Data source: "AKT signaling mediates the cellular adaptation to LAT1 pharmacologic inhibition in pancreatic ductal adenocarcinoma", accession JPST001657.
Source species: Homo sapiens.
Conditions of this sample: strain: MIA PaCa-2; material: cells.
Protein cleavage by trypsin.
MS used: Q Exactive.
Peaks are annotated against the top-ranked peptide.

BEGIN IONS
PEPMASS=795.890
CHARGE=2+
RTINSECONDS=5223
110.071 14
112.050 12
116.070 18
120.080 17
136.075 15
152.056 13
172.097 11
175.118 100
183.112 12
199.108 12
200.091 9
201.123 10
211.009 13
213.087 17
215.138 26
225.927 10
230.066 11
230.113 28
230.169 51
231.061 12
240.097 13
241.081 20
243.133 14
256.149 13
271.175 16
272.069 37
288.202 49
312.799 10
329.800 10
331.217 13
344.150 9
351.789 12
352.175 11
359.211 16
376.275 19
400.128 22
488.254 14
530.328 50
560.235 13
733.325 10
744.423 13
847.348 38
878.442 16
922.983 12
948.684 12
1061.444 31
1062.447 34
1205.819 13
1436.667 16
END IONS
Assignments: y1 (175.118), intact tag (230.169), y2-17 (271.175), y2 (288.202), a1 (331.217), b1 (359.211), b2 (488.254), y4 (530.328), y6 (744.423), b5 (847.348), b7 (1061.444), b7+i (1062.447)
Leading candidate: [TMT6plex]-EEEDDVDLELR
Reliability: 0.99
Other possibilities: -
Mods: a TMT 6/10/11-plex tag on the N-terminus
Chemical formula: C63[13C]4H108N15[15N]O28
Intensity explained: 44%
Cleavages seen: 6 of 10
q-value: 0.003
Protein: Pre-mRNA-splicing factor SYF1 (XAB2, Q9HCS7)
Species: Homo sapiens
Measured neutral mass: 1589.765 Da